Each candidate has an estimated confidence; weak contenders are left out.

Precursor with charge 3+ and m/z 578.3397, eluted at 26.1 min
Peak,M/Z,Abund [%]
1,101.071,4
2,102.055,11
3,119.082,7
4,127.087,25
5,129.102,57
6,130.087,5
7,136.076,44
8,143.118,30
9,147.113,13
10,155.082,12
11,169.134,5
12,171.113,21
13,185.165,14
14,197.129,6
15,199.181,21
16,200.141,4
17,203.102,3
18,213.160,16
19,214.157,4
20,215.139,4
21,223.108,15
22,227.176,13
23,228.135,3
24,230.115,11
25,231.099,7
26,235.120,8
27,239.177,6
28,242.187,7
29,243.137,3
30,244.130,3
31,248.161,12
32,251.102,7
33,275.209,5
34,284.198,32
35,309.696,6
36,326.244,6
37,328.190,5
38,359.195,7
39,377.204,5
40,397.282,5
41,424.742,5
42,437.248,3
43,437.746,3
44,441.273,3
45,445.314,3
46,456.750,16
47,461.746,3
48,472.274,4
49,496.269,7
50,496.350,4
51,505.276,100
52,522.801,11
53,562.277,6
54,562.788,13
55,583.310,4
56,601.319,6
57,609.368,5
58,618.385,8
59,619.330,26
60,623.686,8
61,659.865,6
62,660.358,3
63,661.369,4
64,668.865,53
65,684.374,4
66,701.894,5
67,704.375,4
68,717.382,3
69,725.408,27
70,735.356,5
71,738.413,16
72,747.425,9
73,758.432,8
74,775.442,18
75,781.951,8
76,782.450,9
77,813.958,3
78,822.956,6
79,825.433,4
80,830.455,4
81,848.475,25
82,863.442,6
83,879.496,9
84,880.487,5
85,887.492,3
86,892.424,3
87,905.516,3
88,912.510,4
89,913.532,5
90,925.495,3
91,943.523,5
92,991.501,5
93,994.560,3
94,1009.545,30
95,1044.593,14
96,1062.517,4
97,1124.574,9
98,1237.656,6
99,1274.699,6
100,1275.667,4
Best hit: GLLIVLDPHNSEVAKK
P(correct): 0.99
Modified residues: none | Chemical formula: C78H133N21O23 | Monoisotopic mass: 1731.9883 Da | Error: +5.2 ppm | Intensity explained: 56% | Bonds covered: 10 of 15 | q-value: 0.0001 | From protein: Transcription elongation factor Spt4 (rpoE2, Q6M031) | Location: 29-44 | Taxon: Methanococcus maripaludis | Order not fixed by the main ion series: G1-L2, H9-E12, V13-A14
Interpreted peaks: 102.055: E immonium, 129.102: y1-H2O, 130.087: y1-NH3, 143.118: a2, 147.113: y1, 171.113: b2, 185.165: int. IV-CO, 199.181: int. LL-CO, 200.141: int. AK, 213.160: int. IV, 227.176: int. LL, 235.120: int. PH, 275.209: y2, 284.198: b3, 326.244: int. LIV, 328.190: int. VLD, 397.282: b4, 441.273: int. IVLD, 445.314: y4, 456.750: y8²⁺, 496.269: y9-H2O²⁺, 496.350: b5, 505.276: y9²⁺, 562.788: y10²⁺, 619.330: y11²⁺, 659.865: y12-H2O²⁺, 660.358: y12-NH3²⁺, 668.865: y12²⁺, 725.408: y13²⁺, 781.951: y14²⁺, 782.450: y14²⁺ isotope, 1009.545: y9, 1124.574: y10, 1237.656: y11
Further peaks fit a co-eluting peptide: GPVKINEYTQIELKTEPVTELKETK (5+), giving 155.082: b2, 248.161: y2, 377.204: y3, 618.385: y5, 738.413: b7, 747.425: y6, 848.475: y7, 1044.593: y9

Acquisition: Organisms in this study: Nitratidesulfovibrio vulgaris str. Hildenborough and Methanococcus maripaludis S2. The sample: treatment: monoculture; material: whole cells; medium: CCMA medium, anaerobic, 37 °C; time: stationary phase. The sample was digested using trypsin. MS instrument: Orbitrap Exploris 480 | fragmentation: HCD.